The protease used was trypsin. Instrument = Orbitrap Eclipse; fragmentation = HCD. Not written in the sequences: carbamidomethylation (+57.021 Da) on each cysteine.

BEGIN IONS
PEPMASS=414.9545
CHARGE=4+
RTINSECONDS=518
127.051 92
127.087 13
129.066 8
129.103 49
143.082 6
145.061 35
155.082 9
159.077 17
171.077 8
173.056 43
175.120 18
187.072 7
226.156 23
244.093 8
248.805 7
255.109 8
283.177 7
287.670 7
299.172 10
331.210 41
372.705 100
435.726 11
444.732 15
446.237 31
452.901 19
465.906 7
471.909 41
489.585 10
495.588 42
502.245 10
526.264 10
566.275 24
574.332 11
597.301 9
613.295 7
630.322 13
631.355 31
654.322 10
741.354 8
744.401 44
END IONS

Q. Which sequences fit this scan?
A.
  GDAGPKGADGSP[Oxidation]GKDGVR: probable, 90%

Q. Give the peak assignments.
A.
  175.120 y1
  331.210 y3
  446.237 y4
  574.332 y5
  287.670 y5^2+
  631.355 y6
  744.401 y7
  372.705 y7^2+
  248.805 y7^3+
  444.732 y9^2+
  502.245 y10^2+
  566.275 y12^2+
  630.322 y13^2+
  452.901 y14^3+
  471.909 y15^3+
  495.588 y16^3+
  173.056 b2
  244.093 b3
  526.264 b6
  654.322 b8
  435.726 y9-18^2+
  145.061 a2
  127.087 internal-GP-28
  129.066 internal-AG
  143.082 internal-P[Oxidation]G-28
  155.082 internal-GP
  159.077 internal-DA-28
  171.077 internal-P[Oxidation]G
  187.072 internal-DA
  226.156 internal-PK
  283.177 internal-GPK
  299.172 internal-P[Oxidation]GK

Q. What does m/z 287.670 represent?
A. At m/z 287.670: y5^2+, corresponding to the last 5 residues (KDGVR), charge 2+.

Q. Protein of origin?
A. Collagen alpha-1(I) chain (COL1A1, P02452), residues 746 to 763.

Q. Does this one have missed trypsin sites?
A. 2, located after K6 and K14.

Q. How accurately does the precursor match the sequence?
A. The calculated m/z is 414.9539, so the error is +1.5 ppm.